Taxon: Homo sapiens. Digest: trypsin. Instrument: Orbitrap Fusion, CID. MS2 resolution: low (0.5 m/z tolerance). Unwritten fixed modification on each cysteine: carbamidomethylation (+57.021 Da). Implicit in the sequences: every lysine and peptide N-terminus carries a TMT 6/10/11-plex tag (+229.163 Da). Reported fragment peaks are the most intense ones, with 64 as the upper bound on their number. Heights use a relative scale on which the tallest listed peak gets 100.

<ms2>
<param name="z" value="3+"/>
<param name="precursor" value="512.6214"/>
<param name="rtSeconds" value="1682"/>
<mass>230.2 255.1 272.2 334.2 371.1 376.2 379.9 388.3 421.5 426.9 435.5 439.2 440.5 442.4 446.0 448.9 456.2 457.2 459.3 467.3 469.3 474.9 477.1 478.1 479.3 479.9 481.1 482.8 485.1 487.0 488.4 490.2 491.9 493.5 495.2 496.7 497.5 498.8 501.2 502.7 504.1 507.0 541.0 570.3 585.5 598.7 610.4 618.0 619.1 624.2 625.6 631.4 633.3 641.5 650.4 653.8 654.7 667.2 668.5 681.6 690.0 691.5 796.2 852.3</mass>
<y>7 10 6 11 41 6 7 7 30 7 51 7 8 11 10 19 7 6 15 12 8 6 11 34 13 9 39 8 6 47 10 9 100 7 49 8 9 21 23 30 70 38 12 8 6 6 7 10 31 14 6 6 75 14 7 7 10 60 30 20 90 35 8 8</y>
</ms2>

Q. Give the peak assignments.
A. 255.1 is y2-NH3, 272.2 is y2, 334.2 is y7^2+, 388.3 is b2, 435.5 is b6^2+, 439.2 is y4-NH3, 456.2 is y4, 459.3 is a3, 469.3 is b3-H2O, 477.1 is y9^2+, 507.0 is parent-H2O^3+, 541.0 is b9^2+, 570.3 is y6, 633.3 is b11^2+, 667.2 is y7, 681.6 is b12^2+, 796.2 is y8

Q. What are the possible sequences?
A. ASVPREPGGPSPR
Confidence in the match: 0.99

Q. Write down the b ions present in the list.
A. b2, b6, b9, b11 and b12.

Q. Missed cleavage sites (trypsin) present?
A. 1 (after R5).

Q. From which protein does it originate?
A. Phosphoribosylformylglycinamidine synthase (PFAS, O15067), residues 1052 to 1064.

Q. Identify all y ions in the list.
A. y2, y4, y6, y7, y8 and y9.